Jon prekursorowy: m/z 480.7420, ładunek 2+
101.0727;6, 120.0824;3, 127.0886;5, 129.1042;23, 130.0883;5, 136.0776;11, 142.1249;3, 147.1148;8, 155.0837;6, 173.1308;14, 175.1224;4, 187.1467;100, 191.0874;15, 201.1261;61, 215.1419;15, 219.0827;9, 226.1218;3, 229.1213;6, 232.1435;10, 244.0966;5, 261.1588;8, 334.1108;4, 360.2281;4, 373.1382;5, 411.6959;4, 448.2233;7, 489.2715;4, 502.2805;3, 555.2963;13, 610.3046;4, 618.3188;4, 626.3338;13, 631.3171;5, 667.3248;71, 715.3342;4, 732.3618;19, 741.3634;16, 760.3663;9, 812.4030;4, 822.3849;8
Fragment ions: y1-18 (129.1042) | y1-17 (130.0883) | y1 (147.1148) | a2 (201.1261) | b2 (229.1213) | y2 (261.1588) | y3 (360.2281) | int NEE (373.1382) | y4 (489.2715) | y5 (618.3188) | y6-17 (715.3342) | y6 (732.3618)
Match: DINEEVNK [99%]
Monoisotopic mass: 959.4560 Da | Precursor error: +14.0 ppm | Intensity explained: 29% | Bond coverage: 6 of 7 | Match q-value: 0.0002 | Neutral mass: 959.469 Da

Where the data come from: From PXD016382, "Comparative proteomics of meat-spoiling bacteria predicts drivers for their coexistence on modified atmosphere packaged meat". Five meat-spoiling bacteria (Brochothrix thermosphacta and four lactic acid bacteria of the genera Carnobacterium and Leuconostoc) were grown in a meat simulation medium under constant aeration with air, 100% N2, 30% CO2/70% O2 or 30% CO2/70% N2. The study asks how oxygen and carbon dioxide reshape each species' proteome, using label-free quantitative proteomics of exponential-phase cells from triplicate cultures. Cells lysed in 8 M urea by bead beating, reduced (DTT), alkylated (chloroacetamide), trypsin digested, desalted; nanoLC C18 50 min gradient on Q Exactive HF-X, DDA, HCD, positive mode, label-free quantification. Sample conditions: material: bacterial cells; medium: meat simulation medium; time: exponential growth phase. Cleaved with trypsin. MS instrument: Q Exactive HF-X | fragmentation: HCD.